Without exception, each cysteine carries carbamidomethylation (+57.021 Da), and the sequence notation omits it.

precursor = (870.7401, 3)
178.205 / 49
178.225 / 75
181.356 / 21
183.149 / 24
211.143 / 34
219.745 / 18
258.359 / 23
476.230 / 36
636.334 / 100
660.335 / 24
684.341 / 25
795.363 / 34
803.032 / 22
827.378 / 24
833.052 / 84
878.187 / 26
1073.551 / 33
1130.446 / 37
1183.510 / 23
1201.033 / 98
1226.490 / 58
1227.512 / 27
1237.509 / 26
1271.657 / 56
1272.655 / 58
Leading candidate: LPPNTNDEVDEDPTGNK[+114.0429]ALWDR
Conf.: low, 60%
Precursor neutral mass: 2609.198 Da
Identified fragments: a2 = 183.149 | b2 = 211.143 | y3 = 476.230 | y10²⁺ = 636.334 | y5 = 660.335 | y21³⁺ = 833.052 | y8 = 1073.551 | y10 = 1271.657 | y10 M+1 = 1272.655

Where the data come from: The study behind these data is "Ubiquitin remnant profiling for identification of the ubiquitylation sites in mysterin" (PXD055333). This sample is of Homo sapiens origin. Recorded for this sample: strain: HEK293T; material: cells; genotype: mysterin RING finger mutant (H4014N) overexpression; extract: K-ε-GG ubiquitin remnant peptide enrichment. Digestion: trypsin. Measured on Orbitrap Fusion Lumos (HCD).